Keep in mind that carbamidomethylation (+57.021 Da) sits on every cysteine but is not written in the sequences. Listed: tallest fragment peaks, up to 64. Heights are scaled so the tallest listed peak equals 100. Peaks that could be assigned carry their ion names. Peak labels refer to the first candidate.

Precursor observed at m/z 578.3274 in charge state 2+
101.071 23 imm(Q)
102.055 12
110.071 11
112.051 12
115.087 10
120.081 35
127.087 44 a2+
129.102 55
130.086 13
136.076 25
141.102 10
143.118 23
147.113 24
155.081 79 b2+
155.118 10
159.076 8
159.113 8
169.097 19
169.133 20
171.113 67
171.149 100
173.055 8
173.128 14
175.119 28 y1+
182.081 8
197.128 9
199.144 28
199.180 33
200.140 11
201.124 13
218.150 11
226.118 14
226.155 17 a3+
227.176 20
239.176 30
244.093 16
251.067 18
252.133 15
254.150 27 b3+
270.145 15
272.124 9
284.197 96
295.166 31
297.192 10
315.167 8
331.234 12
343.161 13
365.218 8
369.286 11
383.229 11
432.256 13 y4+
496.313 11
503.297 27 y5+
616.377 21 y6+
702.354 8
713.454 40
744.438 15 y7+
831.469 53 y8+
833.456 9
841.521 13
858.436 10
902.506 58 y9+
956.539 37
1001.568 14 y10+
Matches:
  GPVASQLAGLSR [99%]
Molecular formula: C49H86N16O16
Error: -0.5 ppm
Order not fixed by the main ion series: G1-P2, G9-S11

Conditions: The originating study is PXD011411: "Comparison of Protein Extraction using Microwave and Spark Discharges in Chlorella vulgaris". The specimen is from Chlorella vulgaris. Sample conditions: material: whole cells; treatment: spark discharge; extract: pellet; time: directly processed. The enzyme used for digestion was trypsin. Spectra from Q Exactive, fragmentation method HCD.